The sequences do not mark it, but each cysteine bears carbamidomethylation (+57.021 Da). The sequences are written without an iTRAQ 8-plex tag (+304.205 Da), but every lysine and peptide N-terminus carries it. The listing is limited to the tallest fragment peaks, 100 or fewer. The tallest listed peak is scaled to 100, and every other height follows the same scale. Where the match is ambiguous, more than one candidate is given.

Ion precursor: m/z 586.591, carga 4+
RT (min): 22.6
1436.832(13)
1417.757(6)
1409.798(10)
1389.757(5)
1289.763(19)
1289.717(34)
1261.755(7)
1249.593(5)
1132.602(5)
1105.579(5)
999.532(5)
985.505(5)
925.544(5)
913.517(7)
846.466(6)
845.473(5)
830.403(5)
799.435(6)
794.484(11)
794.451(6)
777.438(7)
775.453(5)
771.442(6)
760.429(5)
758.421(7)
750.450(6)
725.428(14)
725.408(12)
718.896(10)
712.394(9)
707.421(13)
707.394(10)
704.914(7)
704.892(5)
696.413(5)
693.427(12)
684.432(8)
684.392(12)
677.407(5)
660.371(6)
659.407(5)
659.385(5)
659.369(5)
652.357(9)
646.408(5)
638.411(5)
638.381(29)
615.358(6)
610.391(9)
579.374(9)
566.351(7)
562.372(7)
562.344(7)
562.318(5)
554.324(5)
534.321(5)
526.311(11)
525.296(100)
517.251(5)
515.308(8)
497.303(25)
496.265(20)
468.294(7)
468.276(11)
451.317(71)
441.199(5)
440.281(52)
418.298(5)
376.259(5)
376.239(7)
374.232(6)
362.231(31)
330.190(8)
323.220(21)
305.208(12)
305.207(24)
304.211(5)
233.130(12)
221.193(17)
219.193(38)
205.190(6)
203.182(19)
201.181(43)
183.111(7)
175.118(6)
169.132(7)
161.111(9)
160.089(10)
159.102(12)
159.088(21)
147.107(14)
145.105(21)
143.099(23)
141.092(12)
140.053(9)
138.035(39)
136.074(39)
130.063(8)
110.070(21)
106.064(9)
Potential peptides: no reliable match
Measured neutral mass: 2342.335 Da

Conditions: This sample is of Arachis hypogaea origin. The digesting enzyme was trypsin. Recorded on TripleTOF 5600.